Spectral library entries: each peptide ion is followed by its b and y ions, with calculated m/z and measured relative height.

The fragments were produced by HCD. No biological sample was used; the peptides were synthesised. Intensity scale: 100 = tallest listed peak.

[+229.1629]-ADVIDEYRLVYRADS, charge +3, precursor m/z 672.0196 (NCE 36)
221.077 10 y2+
301.207 10 b1+
416.234 55 b2+
515.303 45 b3+
571.801 100 y9++
596.314 20 b8++
611.278 20 y5+
628.387 25 b4+
636.323 90 y10++
652.856 10 b9++
702.390 20 b10++
710.347 15 y6+
743.414 80 b5+
783.922 10 b11++
799.912 20 y13++
823.431 20 y7+
857.426 5 y14++
872.456 35 b6+

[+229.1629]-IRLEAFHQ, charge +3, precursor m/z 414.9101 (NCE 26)
147.076 69 y1+
250.181 3 b2++
284.135 5 y2+
343.254 2 b1+
371.245 7 b4++
406.763 14 b5++
431.204 1 y3+
480.297 100 b6++
502.241 3 y4+
548.827 98 b7++
741.482 1 b4+
812.519 4 b5+
959.588 22 b6+

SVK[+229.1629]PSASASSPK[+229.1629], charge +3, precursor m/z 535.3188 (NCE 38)
187.108 4 b2+
237.168 28 y2++
272.686 1 b3++
280.684 2 y3++
364.729 1 b5++
376.276 23 y1+
400.247 4 b6++
443.763 4 b7++
473.328 100 y2+
479.282 2 b8++
522.798 2 b9++
530.795 3 y9++
544.366 56 b3+
560.361 23 y3+
647.393 36 y4+
709.424 6 y10++
718.430 13 y5+
728.450 4 b5+
799.488 4 b6+
805.462 13 y6+
876.499 4 y7+
886.520 3 b7+
957.557 2 b8+
963.531 3 y8+
1044.589 2 b9+
1060.584 2 y9+